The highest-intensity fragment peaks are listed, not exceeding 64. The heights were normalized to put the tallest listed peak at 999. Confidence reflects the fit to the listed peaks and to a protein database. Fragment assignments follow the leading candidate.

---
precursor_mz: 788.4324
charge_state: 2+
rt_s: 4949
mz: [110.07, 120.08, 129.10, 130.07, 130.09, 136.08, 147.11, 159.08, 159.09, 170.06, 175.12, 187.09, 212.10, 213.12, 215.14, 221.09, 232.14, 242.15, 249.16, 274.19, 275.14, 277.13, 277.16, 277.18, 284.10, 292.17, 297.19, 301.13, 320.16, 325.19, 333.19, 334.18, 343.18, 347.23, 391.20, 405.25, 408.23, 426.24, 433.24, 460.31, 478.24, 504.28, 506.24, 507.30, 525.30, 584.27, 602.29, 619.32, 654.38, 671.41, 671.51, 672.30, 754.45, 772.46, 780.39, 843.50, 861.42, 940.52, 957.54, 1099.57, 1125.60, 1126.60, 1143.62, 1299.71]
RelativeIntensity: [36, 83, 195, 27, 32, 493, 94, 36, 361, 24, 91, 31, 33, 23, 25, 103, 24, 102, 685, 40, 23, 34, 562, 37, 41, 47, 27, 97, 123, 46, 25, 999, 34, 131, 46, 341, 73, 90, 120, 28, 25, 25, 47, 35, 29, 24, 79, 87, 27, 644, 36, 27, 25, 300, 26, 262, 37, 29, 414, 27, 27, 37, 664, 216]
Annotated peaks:
147.11 → y1 +K
347.23 → y3 +TV
460.31 → y4 +L
671.41 → y6 +PN
772.46 → y7 +T
843.50 → y8 +A
957.54 → y9 +N
1143.62 → y10 +W
1299.71 → y12 +GV
277.16 → b2 +IY
334.18 → b3 +G
433.24 → b4 +V
619.32 → b5 +W
129.10 → y1-H2O
130.09 → y1-NH3
654.38 → y6-NH3
754.45 → y7-H2O
940.52 → y9-NH3
1126.60 → y10-NH3
249.16 → a2
405.25 → a4
212.10 → PN internal
215.14 → LT internal
221.09 → YG internal
301.13 → WN internal
320.16 → YGV internal
325.19 → PNL internal
343.18 → GVW internal
426.24 → TPNL internal
506.24 → YGVW internal
525.30 → PNLTV internal
136.08 → imm. Y
159.09 → imm. W
First choice: IYGVWNATPNLTVK 99%
Monoisotopic mass: 1574.8457 Da
Precursor mass error: +2.9 ppm
Share of listed intensity explained: 86%
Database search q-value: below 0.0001
From protein: TonB-dependent receptor (Pden_2046, A1B3P4)

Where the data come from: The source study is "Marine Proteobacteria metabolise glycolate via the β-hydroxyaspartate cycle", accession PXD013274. Taxon: Paracoccus denitrificans PD1222. The sample: strain: PD1222; material: cells; time: mid-exponential phase; extract: SDS lysate, tryptic peptides (SP3). The proteins underwent trypsin digestion. Acquired on Q Exactive.